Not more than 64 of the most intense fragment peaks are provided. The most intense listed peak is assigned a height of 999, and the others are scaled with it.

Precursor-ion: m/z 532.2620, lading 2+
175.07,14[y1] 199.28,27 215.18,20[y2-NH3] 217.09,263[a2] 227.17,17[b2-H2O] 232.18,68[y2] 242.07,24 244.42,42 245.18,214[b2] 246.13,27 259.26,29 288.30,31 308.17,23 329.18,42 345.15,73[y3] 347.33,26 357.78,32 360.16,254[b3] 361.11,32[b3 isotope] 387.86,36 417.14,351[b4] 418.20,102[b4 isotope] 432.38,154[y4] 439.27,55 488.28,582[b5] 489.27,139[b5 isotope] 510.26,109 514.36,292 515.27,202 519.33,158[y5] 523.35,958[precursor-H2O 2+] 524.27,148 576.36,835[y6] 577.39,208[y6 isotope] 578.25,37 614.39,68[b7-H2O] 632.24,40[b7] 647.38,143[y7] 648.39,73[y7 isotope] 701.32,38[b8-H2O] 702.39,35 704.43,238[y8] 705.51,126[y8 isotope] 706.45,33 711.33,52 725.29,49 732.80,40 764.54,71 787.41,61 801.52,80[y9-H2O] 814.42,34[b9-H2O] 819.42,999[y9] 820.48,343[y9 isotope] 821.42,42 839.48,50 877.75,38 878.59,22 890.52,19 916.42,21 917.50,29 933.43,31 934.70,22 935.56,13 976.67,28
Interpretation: (+26.02)-AFDGAGSSLGR
Conf.: very likely
Next best: nothing close
Mods: an acetaldehyde adduct on the N-terminus | Precursor mass error: +0.0 ppm | Backbone bonds with an ion: 9 of 10 | Source protein: RelA-associated inhibitor (PPP1R13L, Q8WUF5) | Organism: Homo sapiens | Order not fixed by the main ion series: A1-F2

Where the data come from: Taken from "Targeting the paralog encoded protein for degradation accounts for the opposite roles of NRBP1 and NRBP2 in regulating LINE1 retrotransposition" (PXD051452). Biological source: Homo sapiens. Conditions of this sample: strain: MCF-7; material: cells; extract: immunoprecipitate, in-gel trypsin digest. For digestion, trypsin was used. Fragment tolerance: 0.5 m/z.